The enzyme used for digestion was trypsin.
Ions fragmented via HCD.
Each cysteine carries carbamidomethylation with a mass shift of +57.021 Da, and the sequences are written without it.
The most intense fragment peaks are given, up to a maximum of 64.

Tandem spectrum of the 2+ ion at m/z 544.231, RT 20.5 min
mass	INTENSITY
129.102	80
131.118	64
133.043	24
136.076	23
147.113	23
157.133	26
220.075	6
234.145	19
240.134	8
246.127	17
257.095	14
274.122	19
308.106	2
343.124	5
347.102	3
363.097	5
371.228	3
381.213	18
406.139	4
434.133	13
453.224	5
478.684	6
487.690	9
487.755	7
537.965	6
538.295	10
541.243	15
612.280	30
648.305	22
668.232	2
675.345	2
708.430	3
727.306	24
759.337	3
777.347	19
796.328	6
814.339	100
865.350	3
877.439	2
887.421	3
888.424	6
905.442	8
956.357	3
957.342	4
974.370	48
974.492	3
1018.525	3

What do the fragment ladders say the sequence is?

Neutral precursor mass: 1086.447 Da, from m/z 544.231 at charge 2+.

y series, read from the C-terminus, beginning at water plus a proton (19.018):
y1 147.113: +128.095 = K
y2 234.145: +87.032 = S
y3 381.213: +147.068 = F
y4 541.243: +160.030 = C(+57.02)
y5 612.280: +71.037 = A
y6 727.306: +115.026 = D
y7 814.339: +87.033 = S
y8 974.370: +160.031 = C(+57.02)
From the last y ion up to MH+: 113.08 = L/I

It matches LCSDACFSK, which is 1086.447 Da by calculation. The masses do not tell L from I, so that choice is not read from the ladders.

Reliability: 99%
Peak labels: 147.11 y1 +K | 234.15 y2 +S | 381.21 y3 +F | 541.24 y4 +C | 612.28 y5 +A | 727.31 y6 +D | 814.34 y7 +S | 974.37 y8 +C | 487.69 y8²⁺ | 274.12 b2 +LC | 129.10 y1-H2O | 796.33 y7-H2O | 956.36 y8-H2O | 957.34 y8-NH3 | 478.68 y8-H2O²⁺ | 246.13 a2 | 308.11 internal CF | 347.10 internal DAC | 363.10 internal CSD | 434.13 internal CSDA | 133.04 Imm-C(cam)